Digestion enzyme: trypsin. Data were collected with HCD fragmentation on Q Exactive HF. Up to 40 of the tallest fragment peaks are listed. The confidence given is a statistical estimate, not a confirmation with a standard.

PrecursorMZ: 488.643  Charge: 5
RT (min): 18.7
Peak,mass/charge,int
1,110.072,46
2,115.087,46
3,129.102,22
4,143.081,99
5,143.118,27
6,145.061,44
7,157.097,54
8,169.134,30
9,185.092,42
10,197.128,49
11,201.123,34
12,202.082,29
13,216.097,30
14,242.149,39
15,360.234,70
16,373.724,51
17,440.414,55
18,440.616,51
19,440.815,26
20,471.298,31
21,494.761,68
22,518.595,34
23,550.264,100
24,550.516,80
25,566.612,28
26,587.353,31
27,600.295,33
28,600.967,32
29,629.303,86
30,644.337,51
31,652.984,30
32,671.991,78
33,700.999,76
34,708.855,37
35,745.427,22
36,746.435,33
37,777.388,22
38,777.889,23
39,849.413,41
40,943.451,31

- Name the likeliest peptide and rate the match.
  - AAVPSGASTGSHEAVELRDEDKGR 99%

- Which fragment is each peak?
  m/z 110.072: Imm-H
m/z 115.087: a2
m/z 143.081: b2
m/z 145.061: int(SG)
m/z 157.097: int(PS-CO)
m/z 169.134: int(VP-CO)
m/z 185.092: int(PS)
m/z 197.128: int(VP)
m/z 216.097: int(SGA)
m/z 242.149: b3
m/z 360.234: y3
m/z 440.414: y21^5
m/z 440.616: y21^5+i
m/z 440.815: y21^5+2i
m/z 494.761: y8^2
m/z 518.595: y13^3
m/z 566.612: y15^3
m/z 600.295: y16^3
m/z 629.303: y17^3
m/z 644.337: y11^2
m/z 652.984: y18^3
m/z 671.991: y19^3
m/z 700.999: y20^3
m/z 708.855: y12^2
m/z 777.388: y13^2
m/z 777.889: y13^2+i
m/z 849.413: y15^2
m/z 943.451: y17^2